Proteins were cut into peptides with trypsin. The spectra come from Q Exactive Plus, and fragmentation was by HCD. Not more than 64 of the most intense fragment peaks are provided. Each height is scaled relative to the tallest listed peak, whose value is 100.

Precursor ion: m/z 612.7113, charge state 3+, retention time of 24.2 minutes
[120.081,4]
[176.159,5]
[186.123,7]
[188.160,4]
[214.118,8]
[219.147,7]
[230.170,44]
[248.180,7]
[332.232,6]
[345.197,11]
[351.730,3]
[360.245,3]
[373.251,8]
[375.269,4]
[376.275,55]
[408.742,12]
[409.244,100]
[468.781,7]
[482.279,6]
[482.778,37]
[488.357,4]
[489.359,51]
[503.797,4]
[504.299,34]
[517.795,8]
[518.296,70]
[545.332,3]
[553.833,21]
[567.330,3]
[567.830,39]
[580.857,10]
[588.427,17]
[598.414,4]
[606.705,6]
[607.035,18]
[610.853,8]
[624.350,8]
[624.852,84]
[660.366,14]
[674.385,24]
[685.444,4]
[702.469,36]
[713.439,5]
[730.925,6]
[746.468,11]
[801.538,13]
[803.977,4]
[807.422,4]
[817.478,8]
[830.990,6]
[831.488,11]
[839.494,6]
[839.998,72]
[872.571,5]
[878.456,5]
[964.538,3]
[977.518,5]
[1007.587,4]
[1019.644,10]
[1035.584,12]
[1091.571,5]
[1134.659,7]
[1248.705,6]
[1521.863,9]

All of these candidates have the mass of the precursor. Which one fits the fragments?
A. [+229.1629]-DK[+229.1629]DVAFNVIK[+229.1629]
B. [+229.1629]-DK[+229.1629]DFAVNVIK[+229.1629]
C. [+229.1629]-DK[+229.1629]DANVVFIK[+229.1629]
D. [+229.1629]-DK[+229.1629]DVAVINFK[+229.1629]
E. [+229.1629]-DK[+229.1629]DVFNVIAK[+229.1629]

B
Matched b and y ions stand at 16 for A, 21 for B, 12 for C, 10 for D and 10 for E.

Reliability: confident
Fragment matches: 120.081 = F immonium; 186.123 = internal VN-28; 214.118 = internal VN; 230.170 = intact tag; 345.197 = b1; 351.730 = b2^2; 376.275 = y1; 409.244 = b3^2; 482.778 = b4^2; 489.359 = y2; 518.296 = b5^2; 567.830 = b6^2; 588.427 = y3; 606.705 = precursor-18^3; 607.035 = precursor-17^3; 624.852 = b7^2; 674.385 = b8^2; 685.444 = y4-17; 702.469 = y4; 730.925 = b9^2; 746.468 = y9^2; 801.538 = y5; 817.478 = b3; 872.571 = y6; 1007.587 = a5; 1019.644 = y7; 1035.584 = b5; 1134.659 = b6; 1248.705 = b7